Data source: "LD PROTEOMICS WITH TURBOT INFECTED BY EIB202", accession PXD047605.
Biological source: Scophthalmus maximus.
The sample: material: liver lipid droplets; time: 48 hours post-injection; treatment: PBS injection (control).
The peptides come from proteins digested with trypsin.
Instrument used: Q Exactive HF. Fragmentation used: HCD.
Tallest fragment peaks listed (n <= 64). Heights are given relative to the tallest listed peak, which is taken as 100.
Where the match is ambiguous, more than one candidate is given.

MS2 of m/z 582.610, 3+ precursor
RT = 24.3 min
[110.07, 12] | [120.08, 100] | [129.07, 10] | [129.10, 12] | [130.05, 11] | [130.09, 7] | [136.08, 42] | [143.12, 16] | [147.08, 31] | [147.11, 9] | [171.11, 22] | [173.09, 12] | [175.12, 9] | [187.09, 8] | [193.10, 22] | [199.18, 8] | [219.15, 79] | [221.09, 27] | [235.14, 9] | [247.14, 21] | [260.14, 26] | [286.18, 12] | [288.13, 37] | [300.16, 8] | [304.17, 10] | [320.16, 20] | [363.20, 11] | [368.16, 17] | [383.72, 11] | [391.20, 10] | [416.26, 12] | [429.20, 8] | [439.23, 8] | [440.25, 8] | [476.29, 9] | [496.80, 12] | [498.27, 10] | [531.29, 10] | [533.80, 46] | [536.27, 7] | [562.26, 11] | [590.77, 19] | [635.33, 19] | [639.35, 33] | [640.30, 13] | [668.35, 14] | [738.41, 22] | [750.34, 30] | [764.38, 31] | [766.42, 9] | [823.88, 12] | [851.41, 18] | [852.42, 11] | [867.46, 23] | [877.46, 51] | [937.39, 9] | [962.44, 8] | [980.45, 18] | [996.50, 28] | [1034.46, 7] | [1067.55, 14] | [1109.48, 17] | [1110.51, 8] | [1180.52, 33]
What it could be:
1. VFGYVAEESEHHTLQ	99%
Calculated monoisotopic mass: 1744.8057 Da | Bond coverage: 12 of 14 | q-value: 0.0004 | Neutral mass: 1744.808 Da | Peptide ends: one end was not made by the enzyme | Residues the ladder does not order: H12-L14
Peak annotations: 147.08 y(1) +Q | 498.27 y(4) +HTL | 635.33 y(5) +H | 764.38 y(6) +E | 851.41 y(7) +S | 980.45 y(8) +E | 1109.48 y(9) +E | 1180.52 y(10) +A | 590.77 y(10) 2+ | 640.30 y(11) 2+ +V | 750.34 y(13) 2+ +GY | 823.88 y(14) 2+ +F | 247.14 b(2) +VF | 304.17 b(3) +G | 129.07 y(1)-H2O | 130.05 y(1)-NH3 | 962.44 y(8)-H2O | 219.15 a(2) | 143.12 int. VA-CO | 171.11 int. VA | 193.10 int. GY-CO | 221.09 int. GY | 300.16 int. VAE | 320.16 int. GYV | 368.16 int. FGY | 429.20 int. VAEE | 110.07 Imm-H | 120.08 Imm-F | 136.08 Imm-Y